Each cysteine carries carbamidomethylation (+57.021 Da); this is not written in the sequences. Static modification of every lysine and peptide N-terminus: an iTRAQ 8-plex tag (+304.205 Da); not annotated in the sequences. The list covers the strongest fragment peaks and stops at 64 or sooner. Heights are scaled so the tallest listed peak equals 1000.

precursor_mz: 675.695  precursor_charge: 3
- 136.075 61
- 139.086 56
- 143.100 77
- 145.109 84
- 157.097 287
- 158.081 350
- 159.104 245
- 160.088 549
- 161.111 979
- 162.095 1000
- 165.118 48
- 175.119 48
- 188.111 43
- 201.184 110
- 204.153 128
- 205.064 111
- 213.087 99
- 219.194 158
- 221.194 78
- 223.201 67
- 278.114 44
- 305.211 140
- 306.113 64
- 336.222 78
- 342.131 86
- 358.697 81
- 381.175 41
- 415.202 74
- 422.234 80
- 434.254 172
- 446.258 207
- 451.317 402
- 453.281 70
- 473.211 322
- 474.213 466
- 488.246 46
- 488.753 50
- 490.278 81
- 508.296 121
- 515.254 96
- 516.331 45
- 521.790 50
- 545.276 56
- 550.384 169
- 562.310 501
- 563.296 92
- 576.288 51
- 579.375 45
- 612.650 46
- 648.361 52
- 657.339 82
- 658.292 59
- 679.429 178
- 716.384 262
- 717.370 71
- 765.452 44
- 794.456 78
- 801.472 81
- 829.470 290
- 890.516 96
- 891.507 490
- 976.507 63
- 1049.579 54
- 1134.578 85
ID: EQPGIM[Oxidation]GTPN[Deamidated]EVK - confident
Modified residues: oxidation on M6 and deamidation on N10; Monoisotopic mass: 2024.0710 Da; Explained intensity: 33%; Backbone bonds with an ion: 10 of 12; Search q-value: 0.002; Protein: Uncharacterized protein (PTTT1_LOCUS7803, A0A8J9S126); Position in protein: 281-293; Organism: Phaeodactylum tricornutum; Stretches of unproven order: P3-G4, G7-T8
Fragment annotation: 451.317: y1 | 550.384: y2 | 679.429: y3 | 794.456: y4 | 891.507: y5 | 446.258: y5 2+ | 1049.579: y7 | 434.254: b1 | 562.310: b2 | 716.384: b4 | 829.470: b5 | 976.507: b6 | 1134.578: b8 | 801.472: a5 | 306.113: internal M[Oxidation]GT | 342.131: internal PN[Deamidated]E | 415.202: internal PGIM[Oxidation] | 305.211: whole tag

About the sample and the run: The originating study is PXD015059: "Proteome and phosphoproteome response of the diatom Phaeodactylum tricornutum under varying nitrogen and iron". The sample was sourced from Phaeodactylum tricornutum. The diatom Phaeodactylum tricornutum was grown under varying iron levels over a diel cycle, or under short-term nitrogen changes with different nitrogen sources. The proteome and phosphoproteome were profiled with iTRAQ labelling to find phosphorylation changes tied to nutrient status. The sample: material: cells. The digesting enzyme was trypsin. MS used: LTQ Orbitrap Velos.